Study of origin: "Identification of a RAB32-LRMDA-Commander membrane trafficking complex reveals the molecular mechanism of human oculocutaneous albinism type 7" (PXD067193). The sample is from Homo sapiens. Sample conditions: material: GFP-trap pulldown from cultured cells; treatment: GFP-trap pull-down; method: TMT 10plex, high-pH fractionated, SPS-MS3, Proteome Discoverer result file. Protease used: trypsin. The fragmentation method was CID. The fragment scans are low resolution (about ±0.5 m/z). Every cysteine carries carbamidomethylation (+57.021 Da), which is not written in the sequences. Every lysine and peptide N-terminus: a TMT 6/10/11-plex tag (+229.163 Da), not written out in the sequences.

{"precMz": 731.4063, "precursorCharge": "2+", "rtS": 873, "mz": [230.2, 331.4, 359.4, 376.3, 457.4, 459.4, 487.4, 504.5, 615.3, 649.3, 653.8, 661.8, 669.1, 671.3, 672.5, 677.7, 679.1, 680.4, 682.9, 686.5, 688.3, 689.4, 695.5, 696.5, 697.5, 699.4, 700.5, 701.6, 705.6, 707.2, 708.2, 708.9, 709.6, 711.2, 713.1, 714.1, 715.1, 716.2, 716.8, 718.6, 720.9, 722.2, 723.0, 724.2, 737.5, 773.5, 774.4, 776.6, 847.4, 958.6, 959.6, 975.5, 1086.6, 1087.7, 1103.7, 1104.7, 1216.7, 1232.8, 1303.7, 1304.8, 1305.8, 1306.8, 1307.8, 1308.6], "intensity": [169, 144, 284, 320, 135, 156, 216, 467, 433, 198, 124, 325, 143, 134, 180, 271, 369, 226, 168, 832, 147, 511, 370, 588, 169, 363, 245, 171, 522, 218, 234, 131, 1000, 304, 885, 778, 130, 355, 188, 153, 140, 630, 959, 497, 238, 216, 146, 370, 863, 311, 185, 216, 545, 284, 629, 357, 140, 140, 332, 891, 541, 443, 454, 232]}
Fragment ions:
331.4  a1
359.4  b1 or y1-NH3
376.3  y1
459.4  a2
487.4  b2
504.5  y2
615.3  b3
672.5  y4-NH3
686.5  b4
689.4  y4
722.2  prec-H2O++
773.5  b5
776.6  y5
847.4  y6
958.6  b7
959.6  b7 isotope
975.5  y7
1086.6  b8
1087.7  b8 isotope
1103.7  y8
1104.7  y8 isotope
Best candidate: EQQASGQQK (0.99)
Modifications: only the fixed ones
Formula: C55[13C]8H106N16[15N]2O21
Theoretical neutral mass: 1460.7989 Da
Precursor mass error: -0.6 ppm
Bonds covered: 7 of 8
Protein: DNA-binding protein SMUBP-2 (IGHMBP2, P38935)
Protein positions: 852-860
Taxon: Homo sapiens
Neutral mass: 1460.798 Da